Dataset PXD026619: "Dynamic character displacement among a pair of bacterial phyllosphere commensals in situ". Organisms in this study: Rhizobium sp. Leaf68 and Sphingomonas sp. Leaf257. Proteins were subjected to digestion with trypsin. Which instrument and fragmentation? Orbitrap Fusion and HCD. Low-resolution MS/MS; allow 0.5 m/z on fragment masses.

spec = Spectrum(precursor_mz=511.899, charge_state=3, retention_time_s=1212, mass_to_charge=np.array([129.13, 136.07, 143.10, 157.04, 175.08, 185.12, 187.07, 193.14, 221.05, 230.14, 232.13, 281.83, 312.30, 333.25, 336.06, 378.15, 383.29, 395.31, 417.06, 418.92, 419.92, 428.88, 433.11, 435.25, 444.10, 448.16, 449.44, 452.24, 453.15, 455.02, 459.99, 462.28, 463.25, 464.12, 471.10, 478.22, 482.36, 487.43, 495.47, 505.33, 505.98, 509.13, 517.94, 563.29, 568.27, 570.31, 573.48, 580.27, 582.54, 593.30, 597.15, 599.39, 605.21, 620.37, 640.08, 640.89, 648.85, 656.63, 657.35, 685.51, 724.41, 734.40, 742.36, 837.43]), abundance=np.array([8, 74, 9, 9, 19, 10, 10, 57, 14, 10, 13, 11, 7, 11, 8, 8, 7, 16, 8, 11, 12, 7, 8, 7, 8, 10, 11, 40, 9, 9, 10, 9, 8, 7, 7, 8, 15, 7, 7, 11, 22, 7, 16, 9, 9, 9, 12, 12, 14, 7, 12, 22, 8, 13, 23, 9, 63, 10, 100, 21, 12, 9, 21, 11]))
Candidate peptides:
#1 GYGARDYGNQGYGR 99%
Formula: C65H92N22O22
Bonds covered: 9 of 13
Measured neutral mass: 1532.675 Da
Stretches of unproven order: G1-Y2, G3-A4, Y7-N9
Peak labels:
y1: 175.08
y2: 232.13
y3: 395.31
y4: 452.24
y5: 580.27
y10 2+: 593.30
y12 2+: 657.35
b2: 221.05
b5: 505.33
b6: 620.37
b11 2+: 570.31
y3-NH3: 378.15
y4-NH3: 435.25
y5-NH3: 563.29
b7-H2O 2+: 383.29
a2: 193.14
immonium Y: 136.07
y4 M+1: 453.15